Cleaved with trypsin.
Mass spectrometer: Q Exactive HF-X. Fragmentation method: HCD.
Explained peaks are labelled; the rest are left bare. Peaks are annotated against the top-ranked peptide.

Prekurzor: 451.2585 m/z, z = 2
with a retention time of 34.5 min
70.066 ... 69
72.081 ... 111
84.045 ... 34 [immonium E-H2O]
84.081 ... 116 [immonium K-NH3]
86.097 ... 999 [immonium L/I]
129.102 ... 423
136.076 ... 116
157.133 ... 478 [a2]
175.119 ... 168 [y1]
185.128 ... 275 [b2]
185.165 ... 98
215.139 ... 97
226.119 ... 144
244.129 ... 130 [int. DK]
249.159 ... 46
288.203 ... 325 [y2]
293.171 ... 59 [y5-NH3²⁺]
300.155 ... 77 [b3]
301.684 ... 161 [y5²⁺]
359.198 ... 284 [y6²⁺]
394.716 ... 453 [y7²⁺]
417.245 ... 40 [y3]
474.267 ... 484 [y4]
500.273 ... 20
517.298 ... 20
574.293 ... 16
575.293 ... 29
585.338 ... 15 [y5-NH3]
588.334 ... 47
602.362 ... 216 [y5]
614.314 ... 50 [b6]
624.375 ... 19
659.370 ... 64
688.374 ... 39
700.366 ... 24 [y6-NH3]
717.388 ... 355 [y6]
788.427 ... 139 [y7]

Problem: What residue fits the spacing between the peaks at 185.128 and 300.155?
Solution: Here the gap is 115.027, a match for aspartate (D) with its residue mass of 115.027.

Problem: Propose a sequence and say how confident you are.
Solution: LADKGEIR
How sure: secure, 99%

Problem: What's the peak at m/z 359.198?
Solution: m/z 359.198 is identified as y6²⁺, representing the last 6 residues (DKGEIR), charge 2+.

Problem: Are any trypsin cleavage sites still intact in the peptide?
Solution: 1 left uncut: after K4.